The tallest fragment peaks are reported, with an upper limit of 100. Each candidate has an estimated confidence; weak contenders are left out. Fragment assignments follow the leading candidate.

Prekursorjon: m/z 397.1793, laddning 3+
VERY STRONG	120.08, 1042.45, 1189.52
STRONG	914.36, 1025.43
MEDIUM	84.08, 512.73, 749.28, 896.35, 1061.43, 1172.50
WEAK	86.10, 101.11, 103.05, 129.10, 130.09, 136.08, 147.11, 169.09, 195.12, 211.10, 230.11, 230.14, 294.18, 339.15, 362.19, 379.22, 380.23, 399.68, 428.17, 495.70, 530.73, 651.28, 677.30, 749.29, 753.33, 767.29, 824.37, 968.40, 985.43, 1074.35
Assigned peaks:
147.11 → y1 +K
294.18 → y2 +F
985.43 → y7
1042.45 → y8 +G
896.35 → b7
129.10 → y1-H2O
130.09 → y1-NH3
428.17 → y6-NH3++
968.40 → y7-NH3
1025.43 → y8-NH3
512.73 → y8-H2O++
1189.52 → p
84.08 → imm K-NH3
86.10 → imm L/I
101.11 → imm K
120.08 → imm F
136.08 → imm Y
Possible sequences:
- FGLYYVDFK plus a calcium ion in place of two protons (+37.947 Da), site not determined | 85%
- none of these | 15%
Measured neutral mass: 1188.516 Da

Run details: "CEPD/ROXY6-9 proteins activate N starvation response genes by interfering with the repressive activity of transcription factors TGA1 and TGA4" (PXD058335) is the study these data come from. Species: Arabidopsis thaliana. Sample conditions: strain: Col-0; material: root; treatment: biotin 150 µM, 1 h; extract: streptavidin pull-down of biotinylated proteins. Digest: trypsin. The experiment used Q Exactive HF as its mass spectrometer. Multiply charged fragments may be listed at their singly charged m/z, since the data were charge-deconvoluted.